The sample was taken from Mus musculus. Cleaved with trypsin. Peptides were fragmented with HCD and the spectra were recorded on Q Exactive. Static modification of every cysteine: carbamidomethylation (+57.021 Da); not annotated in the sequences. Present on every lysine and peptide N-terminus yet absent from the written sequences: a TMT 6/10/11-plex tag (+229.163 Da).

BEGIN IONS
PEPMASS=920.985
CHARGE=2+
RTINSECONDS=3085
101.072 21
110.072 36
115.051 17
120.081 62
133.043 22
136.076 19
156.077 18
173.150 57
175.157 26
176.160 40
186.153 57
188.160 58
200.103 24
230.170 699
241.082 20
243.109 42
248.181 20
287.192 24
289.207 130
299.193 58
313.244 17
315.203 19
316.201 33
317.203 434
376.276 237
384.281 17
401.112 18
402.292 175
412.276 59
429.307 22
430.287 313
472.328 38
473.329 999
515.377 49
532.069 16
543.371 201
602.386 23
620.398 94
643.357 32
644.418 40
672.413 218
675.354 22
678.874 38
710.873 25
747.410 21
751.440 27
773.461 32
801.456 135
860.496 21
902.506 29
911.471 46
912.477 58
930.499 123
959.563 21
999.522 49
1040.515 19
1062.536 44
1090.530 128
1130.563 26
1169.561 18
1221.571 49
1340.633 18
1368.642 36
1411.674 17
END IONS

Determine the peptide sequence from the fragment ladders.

The precursor, m/z 920.985 with charge state 2+, has neutral mass 1839.955 Da.

For the y series, read from the C-terminus and start from water plus a proton (19.018):
y1 376.276: +357.258 = K(+229.16)
y2 473.329: +97.053 = P
y3 620.398: +147.069 = F
y4 751.440: +131.042 = M
y5 911.471: +160.031 = C(+57.02)
y6 1040.515: +129.044 = E
y7 1169.561: +129.046 = E
y9 1411.674: +242.113 = a gap that may be E + L/I, or N + Q (this step gives no order)
From the end of the y ladder to the whole peptide (MH+): 429.29 = a gap that may be L/I + S, or T + V, after taking off the terminal +229.16 (this step gives no order)

The b ions, taken from the N-terminus, build up from a proton (1.007):
b1 317.203: +316.196 = S with the terminal +229.16
b2 430.287: +113.084 = L/I
b3 543.371: +113.084 = L/I
b4 672.413: +129.042 = E
b5 801.456: +129.043 = E
b6 930.499: +129.043 = E
b7 1090.530: +160.031 = C(+57.02)
b8 1221.571: +131.041 = M
b9 1368.642: +147.071 = F
MH+ - H2O - last b ion: 454.31 = a gap that may be K(+229.16) + P (this step gives no order)

Match = SILEEECMFPK, mass (calc.) = 1839.952 Da. Caveat: nothing in these steps tells L from I.

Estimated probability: 0.99
Identified fragments: 376.276 y1; 473.329 y2; 620.398 y3; 751.440 y4; 911.471 y5; 1040.515 y6; 1169.561 y7; 1411.674 y9; 317.203 b1; 430.287 b2; 543.371 b3; 672.413 b4; 801.456 b5; 930.499 b6; 1090.530 b7; 1221.571 b8; 1368.642 b9; 602.386 y3-18; 412.276 b2-18; 289.207 a1; 402.292 a2; 515.377 a3; 644.418 a4; 773.461 a5; 902.506 a6; 1062.536 a7; 912.477 prec-17^2; 120.081 Imm-F; 133.043 Imm-C(cam); 230.170 tag ion